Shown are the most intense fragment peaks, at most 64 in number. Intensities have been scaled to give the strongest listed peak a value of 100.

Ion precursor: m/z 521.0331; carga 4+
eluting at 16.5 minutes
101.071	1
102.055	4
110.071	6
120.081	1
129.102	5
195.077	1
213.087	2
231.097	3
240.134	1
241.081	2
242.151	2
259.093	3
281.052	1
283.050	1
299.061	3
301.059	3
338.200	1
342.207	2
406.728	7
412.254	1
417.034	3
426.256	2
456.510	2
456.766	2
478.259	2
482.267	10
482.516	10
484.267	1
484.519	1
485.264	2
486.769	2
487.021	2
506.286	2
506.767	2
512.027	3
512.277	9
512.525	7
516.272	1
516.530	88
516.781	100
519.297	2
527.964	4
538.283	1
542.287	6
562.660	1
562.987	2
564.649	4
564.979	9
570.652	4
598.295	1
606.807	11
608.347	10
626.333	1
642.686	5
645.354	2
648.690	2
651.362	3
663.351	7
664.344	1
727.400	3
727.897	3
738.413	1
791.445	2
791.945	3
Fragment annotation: y5++ at 342.207, y6++ at 406.728, y8++ at 506.767, y9++ at 542.287, y10++ at 606.807, y11++ at 663.351, y12++ at 727.400, y12+++ at 485.264, y13++ at 791.445, y13+++ at 527.964, y14+++ at 570.652, y15+++ at 608.347, y15++++ at 456.510, y16+++ at 651.362, b2 at 259.093, b16+++ at 642.686, y10-NH3++ at 598.295, b2-H2O at 241.081, b6-H2O at 738.413, b7-H2O++ at 426.256, b11-H2O++ at 626.333, a1 at 102.055, a2 at 231.097, p-H2O++++ at 516.530, p-NH3++++ at 516.781, internal IQ at 242.151, imm Q at 101.071, imm H at 110.071, y12++ isotope at 727.897, y13++ isotope at 791.945
Top hit: EEIQKKLEAAEERRKSH
P(correct): 99%
Molecular formula: C87H149N29O30
Theoretical neutral mass: 2080.1025 Da
Precursor mass error: +0.4 ppm
Matched intensity: 74%
Species: Homo sapiens
Order not shown by the fragments: A10-E11, R13-S16

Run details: Organism of origin: Homo sapiens. The sample: genotype: CPE knockout. Measurement was carried out with no protease digestion. The mass spectrometer used for acquisition was Orbitrap Exploris 480.